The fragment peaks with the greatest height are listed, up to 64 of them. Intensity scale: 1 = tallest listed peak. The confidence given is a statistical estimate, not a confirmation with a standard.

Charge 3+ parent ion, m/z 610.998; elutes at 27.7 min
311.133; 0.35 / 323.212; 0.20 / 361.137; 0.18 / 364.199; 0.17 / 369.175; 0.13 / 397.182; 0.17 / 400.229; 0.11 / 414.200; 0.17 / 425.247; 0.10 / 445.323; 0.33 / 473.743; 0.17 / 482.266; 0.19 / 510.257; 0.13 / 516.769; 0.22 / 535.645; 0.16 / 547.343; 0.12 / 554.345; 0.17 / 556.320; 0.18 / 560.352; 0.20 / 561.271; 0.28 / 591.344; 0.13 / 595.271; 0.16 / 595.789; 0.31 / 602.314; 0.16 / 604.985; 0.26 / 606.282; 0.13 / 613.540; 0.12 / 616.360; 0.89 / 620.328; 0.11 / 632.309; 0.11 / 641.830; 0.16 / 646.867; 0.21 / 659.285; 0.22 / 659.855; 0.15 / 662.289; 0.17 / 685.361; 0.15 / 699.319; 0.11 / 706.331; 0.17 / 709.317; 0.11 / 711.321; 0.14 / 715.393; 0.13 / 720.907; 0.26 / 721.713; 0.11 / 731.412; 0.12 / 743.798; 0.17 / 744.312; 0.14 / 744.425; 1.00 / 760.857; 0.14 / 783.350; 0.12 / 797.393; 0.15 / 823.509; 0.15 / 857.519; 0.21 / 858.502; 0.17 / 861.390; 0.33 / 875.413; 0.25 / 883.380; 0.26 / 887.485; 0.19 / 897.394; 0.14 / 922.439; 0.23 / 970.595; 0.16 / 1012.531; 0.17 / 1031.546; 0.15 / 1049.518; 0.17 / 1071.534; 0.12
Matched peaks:
y6	616.360
y7	744.425
y8	857.519
y9	970.595
b9	861.390
y7-NH3^2	364.199
y14-H2O^2	720.907
b7-H2O	699.319
p-H2O^3	604.985
GTDS internal	361.137
IQGD internal	414.200
First choice: VGTDSKESGIIQGDLIAK (prob. 60%)

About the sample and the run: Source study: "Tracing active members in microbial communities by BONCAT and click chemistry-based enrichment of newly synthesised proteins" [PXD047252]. The study's record names Saccharomyces cerevisiae and Escherichia coli str. K-12 substr. W3110. Protein cleavage by trypsin. The mass spectrometer was Bruker Daltonics timsTOF series.